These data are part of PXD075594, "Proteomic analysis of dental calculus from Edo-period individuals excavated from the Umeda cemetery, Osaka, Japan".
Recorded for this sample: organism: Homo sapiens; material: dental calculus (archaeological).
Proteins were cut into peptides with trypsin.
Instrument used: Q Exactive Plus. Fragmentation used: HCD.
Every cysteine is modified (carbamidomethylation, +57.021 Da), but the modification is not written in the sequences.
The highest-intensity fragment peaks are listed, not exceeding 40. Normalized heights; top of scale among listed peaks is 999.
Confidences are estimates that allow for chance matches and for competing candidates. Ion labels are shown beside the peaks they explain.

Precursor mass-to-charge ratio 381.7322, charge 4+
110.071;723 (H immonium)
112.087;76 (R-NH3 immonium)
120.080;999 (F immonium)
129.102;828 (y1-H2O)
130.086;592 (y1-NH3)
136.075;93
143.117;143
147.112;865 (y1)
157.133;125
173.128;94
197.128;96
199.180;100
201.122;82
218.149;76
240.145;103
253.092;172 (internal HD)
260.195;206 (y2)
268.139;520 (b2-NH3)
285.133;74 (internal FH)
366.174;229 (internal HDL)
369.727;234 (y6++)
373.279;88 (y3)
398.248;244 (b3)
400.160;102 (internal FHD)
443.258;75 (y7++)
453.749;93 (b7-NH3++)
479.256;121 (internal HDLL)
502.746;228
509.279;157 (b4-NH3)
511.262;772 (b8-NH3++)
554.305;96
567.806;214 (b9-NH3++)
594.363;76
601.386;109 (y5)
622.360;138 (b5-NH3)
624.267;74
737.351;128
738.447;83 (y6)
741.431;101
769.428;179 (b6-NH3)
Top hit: QRLQLFHDLLIK
Probability: 99%
Mass error: +0.9 ppm | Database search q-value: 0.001 | Order not shown by the fragments: Q1-L3, Q4-L5, D8-L9